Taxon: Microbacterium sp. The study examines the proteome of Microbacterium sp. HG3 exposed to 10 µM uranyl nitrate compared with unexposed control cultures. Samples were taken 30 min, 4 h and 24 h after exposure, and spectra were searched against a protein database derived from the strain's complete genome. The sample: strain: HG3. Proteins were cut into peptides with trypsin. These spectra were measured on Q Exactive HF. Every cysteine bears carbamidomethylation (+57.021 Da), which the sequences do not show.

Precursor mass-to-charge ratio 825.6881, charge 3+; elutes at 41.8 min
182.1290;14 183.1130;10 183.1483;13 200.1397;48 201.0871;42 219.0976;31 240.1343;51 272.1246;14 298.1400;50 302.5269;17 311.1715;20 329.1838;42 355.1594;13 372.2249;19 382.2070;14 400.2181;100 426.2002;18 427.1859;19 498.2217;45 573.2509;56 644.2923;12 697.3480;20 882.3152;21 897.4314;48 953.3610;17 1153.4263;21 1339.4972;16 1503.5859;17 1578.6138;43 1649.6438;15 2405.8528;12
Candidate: KAEAPAEEAPAAADAEAAEAPAADAE and a calcium ion in place of two protons (+37.947 Da), position not fixed by the fragments, highly likely, 90%
Peak identities: 219.0976 is y2 | 573.2509 is y6 | 644.2923 is y7 | 882.3152 is y9 | 953.3610 is y10 | 1153.4263 is y12 | 1339.4972 is y14 | 1578.6138 is y17 | 1649.6438 is y18 | 200.1397 is b2 | 329.1838 is b3 | 400.2181 is b4 | 697.3480 is b7 | 897.4314 is b9 | 201.0871 is y2-H2O | 182.1290 is b2-H2O | 183.1130 is b2-NH3 | 311.1715 is b3-H2O | 382.2070 is b4-H2O | 240.1343 is b5-H2O^2 | 372.2249 is a4 | 272.1246 is internal AEA | 298.1400 is internal EAP | 355.1594 is internal PAAD | 426.2002 is internal PAAAD | 427.1859 is internal PAEE | 498.2217 is internal PAEEA